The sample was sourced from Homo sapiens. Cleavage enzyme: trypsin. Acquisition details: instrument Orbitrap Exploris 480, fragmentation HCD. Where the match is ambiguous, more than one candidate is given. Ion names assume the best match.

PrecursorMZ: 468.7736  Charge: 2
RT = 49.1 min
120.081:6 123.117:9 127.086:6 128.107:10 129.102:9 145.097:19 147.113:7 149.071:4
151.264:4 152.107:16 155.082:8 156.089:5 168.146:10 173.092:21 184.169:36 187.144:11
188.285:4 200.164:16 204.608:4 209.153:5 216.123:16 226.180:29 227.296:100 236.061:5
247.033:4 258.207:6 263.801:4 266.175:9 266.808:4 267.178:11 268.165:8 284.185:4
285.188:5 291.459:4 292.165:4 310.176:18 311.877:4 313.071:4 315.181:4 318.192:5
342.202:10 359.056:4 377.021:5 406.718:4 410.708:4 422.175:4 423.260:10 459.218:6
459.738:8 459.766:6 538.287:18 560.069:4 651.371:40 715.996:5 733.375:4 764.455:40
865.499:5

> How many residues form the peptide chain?
8 residues.

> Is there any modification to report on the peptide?
Negative.

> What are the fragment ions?
147.113 → y1
310.176 → y2
423.260 → y3
538.287 → y4
651.371 → y5
764.455 → y6
865.499 → y7
173.092 → b2
129.102 → y1-H2O
292.165 → y2-H2O
155.082 → b2-H2O
268.165 → b3-H2O
145.097 → a2
459.766 → precursor-H2O^2
342.202 → int. LLD

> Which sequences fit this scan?
#1 ATLLDIYK | 99%

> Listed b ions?
b2.